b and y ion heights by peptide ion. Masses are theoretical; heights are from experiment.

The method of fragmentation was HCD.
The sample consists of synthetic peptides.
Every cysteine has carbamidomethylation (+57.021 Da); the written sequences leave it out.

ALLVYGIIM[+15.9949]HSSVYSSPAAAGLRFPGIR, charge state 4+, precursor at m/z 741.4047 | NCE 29
175.119 | 16 = y1
185.128 | 82 = b2
298.213 | 100 = b3
397.281 | 27 = b4
409.244 | 6 = y12+++
560.344 | 6 = b5
613.362 | 20 = y12++
656.878 | 16 = y13++
658.350 | 10 = y19+++
700.394 | 43 = y14++
700.884 | 26 = b13++
707.362 | 19 = y20+++
745.056 | 10 = y21+++
781.926 | 47 = y15++
782.416 | 47 = b14++
831.460 | 24 = y16++
874.976 | 24 = y17++
889.135 | 61 = y25+++
918.492 | 35 = y18++
926.830 | 35 = y26+++
987.021 | 14 = y19++
1060.539 | 11 = y20++

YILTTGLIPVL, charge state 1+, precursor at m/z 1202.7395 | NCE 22
328.223 | 7 = y3
441.307 | 7 = y4
649.356 | 10 = b6
712.460 | 6 = y7
762.440 | 74 = b7
875.524 | 100 = b8
1071.645 | 44 = b10

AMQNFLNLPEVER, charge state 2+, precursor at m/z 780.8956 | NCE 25
203.085 | 15 = b2
331.143 | 17 = b3
532.273 | 14 = y4
592.255 | 17 = b5
629.325 | 100 = y5
679.857 | 14 = y11++
705.339 | 16 = b6
742.409 | 26 = y6
856.452 | 52 = y7
932.466 | 17 = b8
969.536 | 65 = y8
1116.605 | 20 = y9
1230.648 | 42 = y10

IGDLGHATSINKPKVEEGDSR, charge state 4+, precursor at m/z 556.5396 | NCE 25
171.113 | 8 = b2
175.119 | 1 = y1
262.151 | 25 = y2
286.140 | 7 = b3
297.156 | 2 = b6++
332.674 | 1 = b7++
346.646 | 1 = y6++
377.178 | 1 = y3
382.203 | 1 = y10+++
383.198 | 1 = b8++
396.180 | 1 = y7++
399.224 | 1 = b4
420.218 | 1 = y11+++
426.714 | 1 = b9++
434.199 | 2 = y4
456.245 | 1 = b5
457.912 | 1 = y12+++
478.268 | 1 = b14+++
483.256 | 1 = b10++
486.923 | 1 = y13+++
508.754 | 6 = y9++
511.291 | 1 = b15+++
520.606 | 1 = y14+++
540.278 | 1 = b11++
544.285 | 2 = y15+++
554.305 | 1 = b16+++
563.242 | 2 = y5
572.801 | 2 = y10++
589.971 | 6 = y16+++
593.304 | 1 = b6
597.320 | 1 = b17+++
604.325 | 1 = b12++
608.978 | 14 = y17+++
629.823 | 5 = y11++
646.673 | 10 = y18+++
654.669 | 12 = b19+++
664.341 | 1 = b7
685.015 | 25 = y19+++
686.365 | 2 = y12++
692.285 | 1 = y6
704.022 | 100 = y20+++
716.899 | 1 = b14++
729.881 | 2 = y13++
765.389 | 1 = b8
766.433 | 1 = b15++
780.405 | 3 = y14++
791.353 | 1 = y7
815.923 | 3 = y15++
852.421 | 1 = b9
884.453 | 1 = y16++
912.964 | 1 = y17++
965.505 | 1 = b10
1016.501 | 1 = y9
1079.548 | 1 = b11

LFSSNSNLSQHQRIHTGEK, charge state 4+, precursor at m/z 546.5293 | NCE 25
147.113 | 3 = y1
261.160 | 18 = b2
348.192 | 1 = b3
434.225 | 1 = y4
484.767 | 2 = y8++
545.617 | 4 = y14+++
553.297 | 3 = y9++
571.283 | 1 = y5
583.631 | 8 = y15+++
583.964 | 7 = b15+++
612.642 | 14 = y16+++
617.326 | 2 = y10++
636.654 | 9 = b17+++
641.652 | 100 = y17+++
660.842 | 14 = y11++
679.668 | 1 = b18+++
690.675 | 20 = y18+++
717.384 | 8 = y12++
774.406 | 9 = y13++
817.922 | 8 = y14++
874.943 | 8 = y15++
875.443 | 9 = b15++
918.459 | 6 = y16++
961.975 | 2 = y17++

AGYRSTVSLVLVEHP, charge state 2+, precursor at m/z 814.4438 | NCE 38
116.071 | 35 = y1
253.130 | 36 = y2
517.785 | 17 = b10++
822.410 | 25 = b8
935.495 | 75 = b9
1034.563 | 100 = b10
1147.647 | 61 = b11
1246.715 | 22 = b12
1375.758 | 84 = b13

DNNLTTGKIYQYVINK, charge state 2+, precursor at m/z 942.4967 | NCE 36
147.113 | 25 = y1
230.077 | 100 = b2
261.156 | 78 = y2
344.120 | 68 = b3
374.240 | 40 = y3
457.204 | 23 = b4
473.308 | 15 = y4
558.252 | 11 = b5
624.815 | 3 = b11++
636.372 | 17 = y5
716.321 | 3 = b7
764.430 | 7 = y6
927.493 | 18 = y7
957.500 | 16 = b9
1040.578 | 9 = y8
1120.563 | 13 = b10
1225.694 | 10 = y10
1248.622 | 7 = b11
1326.742 | 9 = y11
1427.789 | 4 = y12

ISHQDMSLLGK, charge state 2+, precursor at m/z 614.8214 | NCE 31
147.113 | 26 = y1
201.123 | 4 = b2
204.134 | 43 = y2
317.218 | 18 = y3
338.182 | 12 = b3
466.241 | 3 = b4
514.763 | 100 = y9++
517.334 | 4 = y5
558.279 | 57 = y10++
581.268 | 9 = b5
648.375 | 4 = y6
712.308 | 8 = b6
763.402 | 21 = y7
799.340 | 15 = b7
891.460 | 36 = y8
912.424 | 15 = b8
1025.508 | 10 = b9
1028.519 | 9 = y9
1115.551 | 4 = y10

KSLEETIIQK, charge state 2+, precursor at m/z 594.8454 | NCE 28
147.113 | 30 = y1
216.134 | 12 = b2
275.171 | 34 = y2
329.218 | 8 = b3
388.255 | 26 = y3
401.221 | 2 = b7++
457.763 | 3 = b8++
458.261 | 7 = b4
501.340 | 7 = y4
521.793 | 1 = b9++
587.304 | 8 = b5
602.387 | 13 = y5
688.351 | 12 = b6
731.430 | 23 = y6
801.435 | 55 = b7
860.472 | 34 = y7
914.519 | 58 = b8
973.556 | 45 = y8
1042.578 | 32 = b9
1060.589 | 100 = y9